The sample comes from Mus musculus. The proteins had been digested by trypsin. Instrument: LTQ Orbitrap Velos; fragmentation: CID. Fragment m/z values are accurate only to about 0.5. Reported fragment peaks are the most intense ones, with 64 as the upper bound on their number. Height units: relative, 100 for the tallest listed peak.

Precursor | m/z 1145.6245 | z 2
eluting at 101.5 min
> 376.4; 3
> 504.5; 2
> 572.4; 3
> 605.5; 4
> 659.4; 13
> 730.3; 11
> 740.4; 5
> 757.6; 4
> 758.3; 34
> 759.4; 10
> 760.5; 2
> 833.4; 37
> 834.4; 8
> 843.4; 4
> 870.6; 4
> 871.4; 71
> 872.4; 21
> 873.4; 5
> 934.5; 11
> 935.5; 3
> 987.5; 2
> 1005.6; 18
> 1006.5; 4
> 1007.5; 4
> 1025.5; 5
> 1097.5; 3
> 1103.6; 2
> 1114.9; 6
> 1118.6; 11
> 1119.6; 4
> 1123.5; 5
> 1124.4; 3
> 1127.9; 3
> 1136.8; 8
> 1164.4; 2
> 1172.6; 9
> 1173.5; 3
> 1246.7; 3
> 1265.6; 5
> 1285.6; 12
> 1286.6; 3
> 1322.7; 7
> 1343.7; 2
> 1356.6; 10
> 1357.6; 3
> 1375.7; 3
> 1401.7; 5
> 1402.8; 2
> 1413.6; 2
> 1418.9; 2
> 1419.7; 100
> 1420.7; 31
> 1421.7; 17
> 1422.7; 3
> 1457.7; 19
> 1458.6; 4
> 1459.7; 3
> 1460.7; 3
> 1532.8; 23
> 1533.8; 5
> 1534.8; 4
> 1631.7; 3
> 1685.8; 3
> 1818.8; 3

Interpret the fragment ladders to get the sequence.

From precursor m/z 1145.6245 and charge 2+, the neutral mass comes to 2289.234 Da.

Stepping through the y ions from the C-terminus, beginning from water plus a proton (19.018):
y1 376.4: +357.4 = K(+229.16)
y3 605.5: +229.1 = tentatively D + N, or Q + T, order unknown
y? 833.4: +227.9 = an unresolved gap
y? 934.5: +101.1 = T
y? 1005.6: +71.1 = A
y? 1118.6: +113.0 = L/I
y? 1265.6: +147.0 = F
y? 1322.7: +57.1 = G
y? 1419.7: +97.0 = P
y? 1532.8: +113.1 = L/I
Remaining mass between the last y ion and MH+: 757.4 = an unresolved gap

b-ion series, N-terminus onward, starting at 1.007 (a proton):
b2 572.4: +571.4 = tentatively C(+125.05) + N, or R + W, after taking off the terminal +229.16, order unknown
b3 659.4: +87.0 = S
b4 758.3: +98.9 = V
b5 871.4: +113.1 = L/I
b7 1025.5: +154.1 = tentatively G + P, order unknown
b8 1172.6: +147.1 = F
b9 1285.6: +113.0 = L/I
b10 1356.6: +71.0 = A
b11 1457.7: +101.1 = T
b? 1685.8: +228.1 = an unresolved gap
Gap from the last b ion to MH+ - H2O: 586.4 = an unresolved gap

Together the steps give [gap 571.4]SVLPGFLAT[gap 228.1][gap 229.1]K(+229.16), with each open stretch written as its mass. L = Leu or Ile.

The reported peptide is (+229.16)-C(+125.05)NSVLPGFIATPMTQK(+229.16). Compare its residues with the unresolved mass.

(+229.16)-C(+125.05)N accounts for the 571.4 gap (calc. 571.263).
PM accounts for the 228.1 gap (calc. 228.093).
TQ accounts for the 229.1 gap (calc. 229.106).
Total: 2289.227 Da calculated, 2289.234 Da from the precursor.

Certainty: near certain, 99%
Annotation:
mz,ion
376.4,y1 +K(+229.16)
605.5,y3 +TQ
833.4,y5 +PM
934.5,y6 +T
1005.6,y7 +A
1118.6,y8 +I
1265.6,y9 +F
1322.7,y10 +G
1419.7,y11 +P
1532.8,y12 +L
572.4,b2 +(+229.16)-C(+125.05)N
659.4,b3 +S
758.3,b4 +V
871.4,b5 +L
1025.5,b7 +PG
1172.6,b8 +F
1285.6,b9 +I
1356.6,b10 +A
1457.7,b11 +T
1685.8,b13 +PM
987.5,y7-18
1401.7,y11-18
740.4,b4-18
730.3,a4
843.4,a5
759.4,b4 iso1
834.4,y5 iso1
872.4,b5 iso1
935.5,y6 iso1
1006.5,y7 iso1
1119.6,y8 iso1
1173.5,b8 iso1
1286.6,b9 iso1
1357.6,b10 iso1
1420.7,y11 iso1
1458.6,b11 iso1
1533.8,y12 iso1